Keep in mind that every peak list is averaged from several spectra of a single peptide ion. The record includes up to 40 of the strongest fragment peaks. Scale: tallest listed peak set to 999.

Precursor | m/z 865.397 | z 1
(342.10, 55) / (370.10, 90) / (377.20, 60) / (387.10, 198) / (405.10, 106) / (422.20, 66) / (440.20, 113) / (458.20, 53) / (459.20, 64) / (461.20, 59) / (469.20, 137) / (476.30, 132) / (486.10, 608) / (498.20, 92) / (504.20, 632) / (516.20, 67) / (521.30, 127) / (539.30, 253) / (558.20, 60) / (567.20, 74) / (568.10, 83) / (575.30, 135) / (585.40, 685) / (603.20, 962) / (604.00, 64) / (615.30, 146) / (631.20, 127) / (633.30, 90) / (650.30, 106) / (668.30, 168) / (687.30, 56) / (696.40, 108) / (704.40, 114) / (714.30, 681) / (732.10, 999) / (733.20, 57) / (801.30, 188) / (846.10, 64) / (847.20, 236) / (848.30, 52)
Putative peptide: SM(ox)GLVVED (0.99)
PTMs: oxidation on M2; Explained intensity: 54%; Species: Escherichia coli; Residues whose order the peaks leave open: S1-M2, G3-L4, E7-D8
Peak identities: b4-18 = 387.10; b4 = 405.10; b5-18 = 486.10; b5 = 504.20; a6 = 575.30; b6-18 = 585.40; b6 = 603.20; y6 = 631.20; b7-18 = 714.30; precursor-18 = 847.20

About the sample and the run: The sample analysed here came from Escherichia coli. Fragmentation technique: CID. Fragment tolerance: 0.5 m/z.